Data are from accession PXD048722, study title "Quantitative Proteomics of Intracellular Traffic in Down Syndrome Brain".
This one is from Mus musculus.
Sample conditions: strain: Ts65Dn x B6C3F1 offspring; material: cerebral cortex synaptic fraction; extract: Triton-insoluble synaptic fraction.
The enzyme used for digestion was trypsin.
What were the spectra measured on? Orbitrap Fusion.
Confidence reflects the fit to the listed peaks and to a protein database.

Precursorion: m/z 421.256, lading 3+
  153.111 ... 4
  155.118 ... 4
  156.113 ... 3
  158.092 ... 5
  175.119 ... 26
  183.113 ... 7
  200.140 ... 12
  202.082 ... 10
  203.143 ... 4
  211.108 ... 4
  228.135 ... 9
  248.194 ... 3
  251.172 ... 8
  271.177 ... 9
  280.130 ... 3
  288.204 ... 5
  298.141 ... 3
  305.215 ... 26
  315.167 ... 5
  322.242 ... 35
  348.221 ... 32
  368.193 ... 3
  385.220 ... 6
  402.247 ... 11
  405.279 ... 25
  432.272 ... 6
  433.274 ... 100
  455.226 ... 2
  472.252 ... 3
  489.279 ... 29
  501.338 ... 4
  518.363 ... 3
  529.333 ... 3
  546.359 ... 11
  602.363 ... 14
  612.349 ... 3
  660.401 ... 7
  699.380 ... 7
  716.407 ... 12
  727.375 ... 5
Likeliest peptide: (tmtpro)-QINLSNIR 0.99
Modifications: a TMTpro tag on the N-terminus; Intensity explained: 72%; Backbone bonds with an ion: 7 of 7; Observed mass: 1260.746 Da; Order not shown by the fragments: none
Assignments:
y1-17 158.092
y1 175.119
internal IN-28 200.140
internal SN 202.082
internal IN 228.135
y2-17 271.177
y2 288.204
intact tag 305.215
internal NLS 315.167
y3-17 385.220
y3 402.247
a1 405.279
b1 433.274
y4-17 472.252
y4 489.279
a2 518.363
b2-17 529.333
b2 546.359
y5 602.363
b3 660.401
y6-17 699.380
y6 716.407